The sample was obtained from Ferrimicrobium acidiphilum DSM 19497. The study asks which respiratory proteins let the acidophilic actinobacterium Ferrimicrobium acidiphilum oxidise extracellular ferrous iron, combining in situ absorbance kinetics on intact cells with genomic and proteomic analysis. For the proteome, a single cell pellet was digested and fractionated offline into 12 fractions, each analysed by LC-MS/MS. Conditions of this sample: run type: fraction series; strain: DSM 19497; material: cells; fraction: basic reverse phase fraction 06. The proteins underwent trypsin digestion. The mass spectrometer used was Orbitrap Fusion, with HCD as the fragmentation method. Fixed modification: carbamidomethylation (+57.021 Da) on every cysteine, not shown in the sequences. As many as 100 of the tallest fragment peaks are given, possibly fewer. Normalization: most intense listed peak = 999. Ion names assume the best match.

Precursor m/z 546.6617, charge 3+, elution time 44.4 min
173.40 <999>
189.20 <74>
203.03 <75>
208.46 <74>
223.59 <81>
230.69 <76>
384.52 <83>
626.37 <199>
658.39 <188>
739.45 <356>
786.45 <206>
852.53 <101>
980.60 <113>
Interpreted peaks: b6 at 739.45, y7 at 786.45, b5 at 626.37, y6 at 658.39, b8 at 980.60, b7 at 852.53
Peptide: RLDQLLIQIAEIGR
Probability: 90%
Modified residues: none
Calculated monoisotopic mass: 1636.9624 Da
Error: +0.5 ppm
Backbone bonds with an ion: 4 of 13
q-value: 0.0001
Source protein: N-carbamoyl-L-amino acid hydrolase (amaB, A0A0D8FXD8)
Observed mass: 1636.963 Da
Order not fixed by the main ion series: R1-L5, I9-R14